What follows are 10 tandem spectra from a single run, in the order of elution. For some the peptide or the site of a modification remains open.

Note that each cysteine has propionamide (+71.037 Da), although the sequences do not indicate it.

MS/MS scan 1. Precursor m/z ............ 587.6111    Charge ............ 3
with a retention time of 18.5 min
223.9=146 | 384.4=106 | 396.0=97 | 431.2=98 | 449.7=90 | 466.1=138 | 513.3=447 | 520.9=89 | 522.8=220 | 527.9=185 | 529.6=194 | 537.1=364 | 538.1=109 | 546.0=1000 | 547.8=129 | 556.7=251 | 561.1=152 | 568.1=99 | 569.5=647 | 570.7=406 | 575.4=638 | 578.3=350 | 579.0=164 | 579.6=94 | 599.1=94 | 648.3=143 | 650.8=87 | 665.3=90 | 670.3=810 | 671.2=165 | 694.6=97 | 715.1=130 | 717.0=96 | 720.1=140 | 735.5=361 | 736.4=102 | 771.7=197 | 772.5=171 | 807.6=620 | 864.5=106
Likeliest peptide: KDEPEAPEESSETLAK as its M+1 isotope
Assignment confidence: 0.99
Chemical formula: C73H118N18O32; Calculated mass: 1758.8160 Da; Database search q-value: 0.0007; Protein's organism: Eubacterium maltosivorans; Observed mass: 1759.811 Da (M+1 peak)
What each peak is:
223.9=146 unknown | 384.4=106 b7^2 | 396.0=97 unknown | 431.2=98 unknown | 449.7=90 unknown | 466.1=138 unknown | 513.3=447 b9^2 | 520.9=89 unknown | 522.8=220 unknown | 527.9=185 unknown | 529.6=194 unknown | 537.1=364 unknown | 538.1=109 unknown | 546.0=1000 y10^2 | 547.8=129 b10-H2O^2 | 556.7=251 b10^2 | 561.1=152 y5 | 568.1=99 unknown | 569.5=647 unknown | 570.7=406 unknown | 575.4=638 unknown | 578.3=350 unknown | 579.0=164 unknown | 579.6=94 unknown | 599.1=94 b5 | 648.3=143 y6 | 650.8=87 unknown | 665.3=90 unknown | 670.3=810 b6 | 671.2=165 b6 iso1 | 694.6=97 y13^2 | 715.1=130 b13^2 | 717.0=96 unknown | 720.1=140 unknown | 735.5=361 y7 | 736.4=102 y7 iso1 | 771.7=197 b14^2 | 772.5=171 unknown | 807.6=620 b15^2 | 864.5=106 y8

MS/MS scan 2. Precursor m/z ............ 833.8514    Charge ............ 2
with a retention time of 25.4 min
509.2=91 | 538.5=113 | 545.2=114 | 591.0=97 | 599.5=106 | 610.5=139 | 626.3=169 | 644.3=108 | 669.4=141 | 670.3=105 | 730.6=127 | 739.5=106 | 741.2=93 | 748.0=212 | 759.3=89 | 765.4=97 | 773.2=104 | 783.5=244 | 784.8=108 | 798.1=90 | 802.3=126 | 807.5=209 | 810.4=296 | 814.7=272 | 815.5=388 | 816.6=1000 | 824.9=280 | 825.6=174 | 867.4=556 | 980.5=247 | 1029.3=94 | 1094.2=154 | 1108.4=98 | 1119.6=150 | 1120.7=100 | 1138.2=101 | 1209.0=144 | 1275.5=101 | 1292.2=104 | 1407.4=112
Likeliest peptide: ATN(+0.98)GNNNLGGDDFDNK
Assignment confidence: 0.80
Lower-ranked matches: ATNGN(+0.98)NNLGGDDFDNK, 0.15
The doubt is over which residue is modified.
Protein's organism: Eubacterium maltosivorans; Observed mass: 1665.688 Da
What each peak is under the best match:
509.2=91 unknown | 538.5=113 unknown | 545.2=114 a6 | 591.0=97 unknown | 599.5=106 unknown | 610.5=139 unknown | 626.3=169 unknown | 644.3=108 unknown | 669.4=141 b7-H2O | 670.3=105 unknown | 730.6=127 unknown | 739.5=106 unknown | 741.2=93 unknown | 748.0=212 y14^2 | 759.3=89 unknown | 765.4=97 unknown | 773.2=104 unknown | 783.5=244 b8-NH3 | 784.8=108 unknown | 798.1=90 unknown | 802.3=126 unknown | 807.5=209 unknown | 810.4=296 y7 | 814.7=272 unknown | 815.5=388 unknown | 816.6=1000 unknown | 824.9=280 precursor-H2O^2 | 825.6=174 unknown | 867.4=556 y8 | 980.5=247 y9 | 1029.3=94 b11 | 1094.2=154 unknown | 1108.4=98 unknown | 1119.6=150 unknown | 1120.7=100 unknown | 1138.2=101 unknown | 1209.0=144 unknown | 1275.5=101 unknown | 1292.2=104 unknown | 1407.4=112 unknown

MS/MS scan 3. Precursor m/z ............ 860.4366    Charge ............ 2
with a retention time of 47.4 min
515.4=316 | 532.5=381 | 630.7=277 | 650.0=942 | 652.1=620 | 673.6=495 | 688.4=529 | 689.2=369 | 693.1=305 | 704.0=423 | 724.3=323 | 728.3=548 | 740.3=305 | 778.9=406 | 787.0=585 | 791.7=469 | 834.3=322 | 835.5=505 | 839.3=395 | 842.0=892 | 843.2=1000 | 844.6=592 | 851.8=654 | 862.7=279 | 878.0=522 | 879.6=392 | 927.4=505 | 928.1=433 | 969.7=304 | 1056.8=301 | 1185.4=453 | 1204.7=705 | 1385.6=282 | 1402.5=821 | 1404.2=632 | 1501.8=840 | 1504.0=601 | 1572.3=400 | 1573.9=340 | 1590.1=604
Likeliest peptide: MCDLEEAQGRVVVAK as its M+1 isotope
Assignment confidence: 0.99
Chemical formula: C71H123N21O24S2; Calculated mass: 1717.8491 Da; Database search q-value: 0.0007; Protein's organism: Eubacterium maltosivorans; Observed mass: 1718.859 Da (M+1 peak)
What each peak is:
515.4=316 y5 | 532.5=381 unknown | 630.7=277 unknown | 650.0=942 y12^2 | 652.1=620 unknown | 673.6=495 unknown | 688.4=529 unknown | 689.2=369 unknown | 693.1=305 unknown | 704.0=423 unknown | 724.3=323 unknown | 728.3=548 y7 | 740.3=305 unknown | 778.9=406 unknown | 787.0=585 b14^2 | 791.7=469 unknown | 834.3=322 unknown | 835.5=505 unknown | 839.3=395 unknown | 842.0=892 unknown | 843.2=1000 unknown | 844.6=592 unknown | 851.8=654 unknown | 862.7=279 unknown | 878.0=522 unknown | 879.6=392 unknown | 927.4=505 y9 | 928.1=433 unknown | 969.7=304 unknown | 1056.8=301 y10 | 1185.4=453 y11 | 1204.7=705 unknown | 1385.6=282 b12-NH3 | 1402.5=821 b12 | 1404.2=632 unknown | 1501.8=840 unknown | 1504.0=601 unknown | 1572.3=400 unknown | 1573.9=340 unknown | 1590.1=604 unknown

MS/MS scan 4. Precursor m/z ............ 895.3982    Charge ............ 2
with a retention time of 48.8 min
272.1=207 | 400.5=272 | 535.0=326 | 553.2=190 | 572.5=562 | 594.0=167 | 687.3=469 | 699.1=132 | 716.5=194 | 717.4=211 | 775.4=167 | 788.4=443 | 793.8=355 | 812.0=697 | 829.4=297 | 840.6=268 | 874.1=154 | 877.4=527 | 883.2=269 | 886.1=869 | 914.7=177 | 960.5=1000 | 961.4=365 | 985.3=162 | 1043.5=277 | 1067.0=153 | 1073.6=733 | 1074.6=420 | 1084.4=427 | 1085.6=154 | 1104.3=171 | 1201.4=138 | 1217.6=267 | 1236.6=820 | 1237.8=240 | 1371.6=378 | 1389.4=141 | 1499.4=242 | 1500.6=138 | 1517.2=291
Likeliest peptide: CNTYYLATTDGDQPR as its M+1 isotope
Assignment confidence: 0.99
Chemical formula: C75H113N21O28S; Calculated mass: 1787.7785 Da; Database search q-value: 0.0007; Protein's organism: Eubacterium maltosivorans; Observed mass: 1788.782 Da (M+1 peak)
What each peak is:
272.1=207 b2-NH3 or y2 | 400.5=272 y3 | 535.0=326 unknown | 553.2=190 b4 | 572.5=562 y5 | 594.0=167 unknown | 687.3=469 y6 | 699.1=132 b5-NH3 | 716.5=194 b5 | 717.4=211 unknown | 775.4=167 unknown | 788.4=443 y7 | 793.8=355 unknown | 812.0=697 unknown | 829.4=297 b6 | 840.6=268 unknown | 874.1=154 unknown | 877.4=527 unknown | 883.2=269 unknown | 886.1=869 precursor-H2O^2 | 914.7=177 unknown | 960.5=1000 y9 | 961.4=365 y9 iso1 | 985.3=162 unknown | 1043.5=277 unknown | 1067.0=153 unknown | 1073.6=733 y10 | 1074.6=420 y10 iso1 | 1084.4=427 unknown | 1085.6=154 unknown | 1104.3=171 unknown | 1201.4=138 unknown | 1217.6=267 b10 | 1236.6=820 y11 | 1237.8=240 y11 iso1 | 1371.6=378 b12-H2O | 1389.4=141 b12 | 1499.4=242 unknown | 1500.6=138 unknown | 1517.2=291 unknown

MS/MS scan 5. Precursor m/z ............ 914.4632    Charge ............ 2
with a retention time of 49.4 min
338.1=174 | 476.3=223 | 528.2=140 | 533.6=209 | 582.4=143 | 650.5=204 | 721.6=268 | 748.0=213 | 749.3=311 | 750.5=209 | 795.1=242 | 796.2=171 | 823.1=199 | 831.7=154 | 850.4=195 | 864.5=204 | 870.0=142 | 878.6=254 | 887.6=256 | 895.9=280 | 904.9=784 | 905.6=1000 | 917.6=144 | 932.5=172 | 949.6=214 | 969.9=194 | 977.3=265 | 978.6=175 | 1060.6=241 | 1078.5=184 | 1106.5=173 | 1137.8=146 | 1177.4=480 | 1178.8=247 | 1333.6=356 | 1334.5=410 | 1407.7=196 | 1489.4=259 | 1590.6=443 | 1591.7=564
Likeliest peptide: VHTGVGVAEVEVSDDSVK as its M+1 isotope
Assignment confidence: 0.99
Chemical formula: C77H127N21O30; Calculated mass: 1825.9058 Da; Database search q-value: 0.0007; Protein's organism: Eubacterium maltosivorans; Observed mass: 1826.912 Da (M+1 peak)
What each peak is:
338.1=174 b3 | 476.3=223 b5-H2O | 528.2=140 unknown | 533.6=209 unknown | 582.4=143 unknown | 650.5=204 b7 or y6 | 721.6=268 b8 | 748.0=213 b15^2 | 749.3=311 y7 | 750.5=209 unknown | 795.1=242 unknown | 796.2=171 unknown | 823.1=199 unknown | 831.7=154 unknown | 850.4=195 b9 | 864.5=204 y17^2 | 870.0=142 unknown | 878.6=254 y8 | 887.6=256 unknown | 895.9=280 unknown | 904.9=784 precursor-H2O^2 | 905.6=1000 unknown | 917.6=144 unknown | 932.5=172 unknown | 949.6=214 b10 | 969.9=194 unknown | 977.3=265 y9 | 978.6=175 unknown | 1060.6=241 b11-H2O | 1078.5=184 b11 | 1106.5=173 y10 | 1137.8=146 unknown | 1177.4=480 y11 | 1178.8=247 unknown | 1333.6=356 y13 | 1334.5=410 unknown | 1407.7=196 unknown | 1489.4=259 unknown | 1590.6=443 y16 | 1591.7=564 unknown

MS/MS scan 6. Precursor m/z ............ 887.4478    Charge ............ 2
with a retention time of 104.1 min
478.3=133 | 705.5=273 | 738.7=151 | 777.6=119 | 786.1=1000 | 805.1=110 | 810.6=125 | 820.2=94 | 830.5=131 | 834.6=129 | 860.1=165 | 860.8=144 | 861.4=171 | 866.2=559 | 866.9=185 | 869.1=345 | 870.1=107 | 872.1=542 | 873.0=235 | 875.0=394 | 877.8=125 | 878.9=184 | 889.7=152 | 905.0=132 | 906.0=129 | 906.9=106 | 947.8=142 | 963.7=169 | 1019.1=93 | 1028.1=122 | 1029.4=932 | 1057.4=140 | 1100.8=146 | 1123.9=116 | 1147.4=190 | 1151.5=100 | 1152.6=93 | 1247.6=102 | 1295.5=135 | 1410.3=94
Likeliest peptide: MAPVLNEALEQVDTSR as its M+1 isotope
Assignment confidence: 0.80
Observed mass: 1772.881 Da (M+1 peak)
What each peak is:
478.3=133 y4 | 705.5=273 y6 | 738.7=151 unknown | 777.6=119 unknown | 786.1=1000 y14^2 | 805.1=110 unknown | 810.6=125 unknown | 820.2=94 unknown | 830.5=131 unknown | 834.6=129 y7 | 860.1=165 unknown | 860.8=144 unknown | 861.4=171 unknown | 866.2=559 unknown | 866.9=185 unknown | 869.1=345 unknown | 870.1=107 unknown | 872.1=542 unknown | 873.0=235 unknown | 875.0=394 unknown | 877.8=125 unknown | 878.9=184 unknown | 889.7=152 unknown | 905.0=132 unknown | 906.0=129 unknown | 906.9=106 unknown | 947.8=142 unknown | 963.7=169 unknown | 1019.1=93 unknown | 1028.1=122 unknown | 1029.4=932 unknown | 1057.4=140 unknown | 1100.8=146 unknown | 1123.9=116 unknown | 1147.4=190 y10 | 1151.5=100 unknown | 1152.6=93 unknown | 1247.6=102 unknown | 1295.5=135 unknown | 1410.3=94 unknown

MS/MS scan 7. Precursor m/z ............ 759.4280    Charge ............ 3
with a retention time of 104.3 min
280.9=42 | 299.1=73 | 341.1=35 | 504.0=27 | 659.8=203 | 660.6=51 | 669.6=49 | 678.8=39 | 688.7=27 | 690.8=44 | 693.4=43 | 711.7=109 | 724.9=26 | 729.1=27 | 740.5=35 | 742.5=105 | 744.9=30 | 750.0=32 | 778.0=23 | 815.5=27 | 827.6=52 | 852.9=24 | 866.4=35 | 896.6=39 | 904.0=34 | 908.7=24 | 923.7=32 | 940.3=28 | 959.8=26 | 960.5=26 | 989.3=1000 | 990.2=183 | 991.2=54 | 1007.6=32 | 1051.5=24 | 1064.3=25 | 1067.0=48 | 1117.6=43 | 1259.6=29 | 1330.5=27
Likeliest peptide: AAGVPIIVAINKIDKEGANPER as its M+1 isotope
Assignment confidence: 0.90
Chemical formula: C100H171N29O31; Calculated mass: 2274.2696 Da; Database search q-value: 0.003; Protein's organism: Eubacterium maltosivorans; Observed mass: 2275.262 Da (M+1 peak)
What each peak is:
280.9=42 unknown | 299.1=73 b4 | 341.1=35 unknown | 504.0=27 unknown | 659.8=203 y18^3 | 660.6=51 unknown | 669.6=49 unknown | 678.8=39 unknown | 688.7=27 b14^2 | 690.8=44 unknown | 693.4=43 unknown | 711.7=109 y20^3 | 724.9=26 unknown | 729.1=27 unknown | 740.5=35 unknown | 742.5=105 y13^2 | 744.9=30 unknown | 750.0=32 unknown | 778.0=23 y14^2 | 815.5=27 unknown | 827.6=52 y15^2 | 852.9=24 unknown | 866.4=35 unknown | 896.6=39 unknown | 904.0=34 unknown | 908.7=24 unknown | 923.7=32 unknown | 940.3=28 unknown | 959.8=26 unknown | 960.5=26 unknown | 989.3=1000 y18^2 | 990.2=183 unknown | 991.2=54 unknown | 1007.6=32 unknown | 1051.5=24 unknown | 1064.3=25 unknown | 1067.0=48 y20^2 | 1117.6=43 unknown | 1259.6=29 unknown | 1330.5=27 unknown

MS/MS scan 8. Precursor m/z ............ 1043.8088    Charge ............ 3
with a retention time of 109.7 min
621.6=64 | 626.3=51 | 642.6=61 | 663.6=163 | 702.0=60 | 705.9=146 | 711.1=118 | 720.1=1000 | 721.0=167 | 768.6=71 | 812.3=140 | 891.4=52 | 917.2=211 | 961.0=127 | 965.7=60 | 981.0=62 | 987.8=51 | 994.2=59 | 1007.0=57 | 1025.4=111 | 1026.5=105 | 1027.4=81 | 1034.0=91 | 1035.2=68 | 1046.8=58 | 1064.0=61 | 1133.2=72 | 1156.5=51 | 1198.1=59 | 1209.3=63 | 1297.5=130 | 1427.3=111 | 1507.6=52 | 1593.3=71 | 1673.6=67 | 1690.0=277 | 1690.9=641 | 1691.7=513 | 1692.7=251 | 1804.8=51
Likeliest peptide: RIKDEYIDEYIPSPLSEDDDITDEEE as its M+1 isotope
Assignment confidence: 0.90
Chemical formula: C134H202N30O56; Calculated mass: 3127.3881 Da; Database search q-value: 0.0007; Protein's organism: Eubacterium maltosivorans; Observed mass: 3128.405 Da (M+1 peak)
What each peak is:
621.6=64 unknown | 626.3=51 unknown | 642.6=61 b5 | 663.6=163 b10^2 | 702.0=60 unknown | 705.9=146 unknown | 711.1=118 b11-H2O^2 | 720.1=1000 b11^2 | 721.0=167 unknown | 768.6=71 b12^2 | 812.3=140 b13^2 | 891.4=52 unknown | 917.2=211 b15^2 | 961.0=127 b16^2 | 965.7=60 unknown | 981.0=62 unknown | 987.8=51 unknown | 994.2=59 unknown | 1007.0=57 unknown | 1025.4=111 b17^2 | 1026.5=105 unknown | 1027.4=81 unknown | 1034.0=91 unknown | 1035.2=68 unknown | 1046.8=58 unknown | 1064.0=61 unknown | 1133.2=72 unknown | 1156.5=51 unknown | 1198.1=59 unknown | 1209.3=63 y10 | 1297.5=130 unknown | 1427.3=111 unknown | 1507.6=52 unknown | 1593.3=71 unknown | 1673.6=67 unknown | 1690.0=277 unknown | 1690.9=641 y15 | 1691.7=513 unknown | 1692.7=251 unknown | 1804.8=51 unknown

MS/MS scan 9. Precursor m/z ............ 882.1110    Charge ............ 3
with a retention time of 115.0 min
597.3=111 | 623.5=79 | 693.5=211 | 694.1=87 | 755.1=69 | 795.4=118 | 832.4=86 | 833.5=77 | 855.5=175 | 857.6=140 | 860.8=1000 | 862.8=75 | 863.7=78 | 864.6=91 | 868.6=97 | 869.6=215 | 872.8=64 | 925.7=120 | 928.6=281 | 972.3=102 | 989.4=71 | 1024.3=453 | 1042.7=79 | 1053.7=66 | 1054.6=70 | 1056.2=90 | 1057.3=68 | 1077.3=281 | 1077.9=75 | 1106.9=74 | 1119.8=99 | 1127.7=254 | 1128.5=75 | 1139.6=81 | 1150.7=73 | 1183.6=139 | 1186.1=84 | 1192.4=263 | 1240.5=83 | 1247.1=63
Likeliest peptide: M(+15.99)IEFEKPIIEIVEKSEDETYGK as its M+1 isotope
Assignment confidence: 0.90
Chemical formula: C118H187N25O41S; Calculated mass: 2642.3037 Da; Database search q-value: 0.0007; Protein's organism: Eubacterium maltosivorans; Observed mass: 2643.311 Da (M+1 peak)
What each peak is:
597.3=111 y5 | 623.5=79 unknown | 693.5=211 unknown | 694.1=87 unknown | 755.1=69 y13-H2O^2 | 795.4=118 y20^3 | 832.4=86 unknown | 833.5=77 unknown | 855.5=175 unknown | 857.6=140 unknown | 860.8=1000 unknown | 862.8=75 unknown | 863.7=78 unknown | 864.6=91 unknown | 868.6=97 unknown | 869.6=215 unknown | 872.8=64 unknown | 925.7=120 y16^2 | 928.6=281 y8 | 972.3=102 unknown | 989.4=71 unknown | 1024.3=453 b17^2 | 1042.7=79 unknown | 1053.7=66 unknown | 1054.6=70 unknown | 1056.2=90 unknown | 1057.3=68 unknown | 1077.3=281 unknown | 1077.9=75 unknown | 1106.9=74 unknown | 1119.8=99 unknown | 1127.7=254 y19^2 | 1128.5=75 unknown | 1139.6=81 unknown | 1150.7=73 unknown | 1183.6=139 unknown | 1186.1=84 unknown | 1192.4=263 y20^2 | 1240.5=83 unknown | 1247.1=63 unknown

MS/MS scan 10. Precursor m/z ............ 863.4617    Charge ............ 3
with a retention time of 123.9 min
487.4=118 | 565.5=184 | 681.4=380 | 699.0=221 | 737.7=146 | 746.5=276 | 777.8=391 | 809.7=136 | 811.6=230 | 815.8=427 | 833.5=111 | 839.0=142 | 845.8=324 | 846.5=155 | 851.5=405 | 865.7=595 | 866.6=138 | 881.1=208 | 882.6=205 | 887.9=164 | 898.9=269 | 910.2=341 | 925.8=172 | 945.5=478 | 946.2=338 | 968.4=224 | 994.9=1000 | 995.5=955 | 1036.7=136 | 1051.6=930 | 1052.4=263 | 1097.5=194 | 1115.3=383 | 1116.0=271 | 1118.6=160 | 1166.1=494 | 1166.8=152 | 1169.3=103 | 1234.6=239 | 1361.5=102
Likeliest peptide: GSLTQLVAVVEGTVTADQVNEAMKK
Assignment confidence: 0.90
Chemical formula: C110H190N30O39S; Calculated mass: 2587.3527 Da; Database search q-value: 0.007; Protein's organism: Eubacterium maltosivorans; Observed mass: 2587.363 Da
What each peak is:
487.4=118 unknown | 565.5=184 unknown | 681.4=380 unknown | 699.0=221 unknown | 737.7=146 unknown | 746.5=276 y14^2 | 777.8=391 y22^3 | 809.7=136 unknown | 811.6=230 unknown | 815.8=427 unknown | 833.5=111 unknown | 839.0=142 unknown | 845.8=324 unknown | 846.5=155 unknown | 851.5=405 unknown | 865.7=595 unknown | 866.6=138 unknown | 881.1=208 unknown | 882.6=205 unknown | 887.9=164 unknown | 898.9=269 unknown | 910.2=341 y17^2 | 925.8=172 b19-H2O^2 | 945.5=478 y18^2 | 946.2=338 unknown | 968.4=224 b10 | 994.9=1000 y19^2 | 995.5=955 unknown | 1036.7=136 unknown | 1051.6=930 y20^2 | 1052.4=263 unknown | 1097.5=194 b11 | 1115.3=383 y21^2 | 1116.0=271 unknown | 1118.6=160 unknown | 1166.1=494 y22^2 | 1166.8=152 unknown | 1169.3=103 unknown | 1234.6=239 y11 | 1361.5=102 unknown

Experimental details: The sample was sourced from Eubacterium maltosivorans. Eubacterium maltosivorans, a human intestinal acetogen, was grown on lactate plus acetate, on H2/CO2, or on glucose to find proteins involved in lactate use and in the Wood-Ljungdahl pathway. Cell proteomes from each growth condition (three biological replicates each) were compared. The peptides come from proteins digested with trypsin. Instrument: LTQ Orbitrap (fragmentation by CID). Fragment m/z values are accurate only to about 0.5.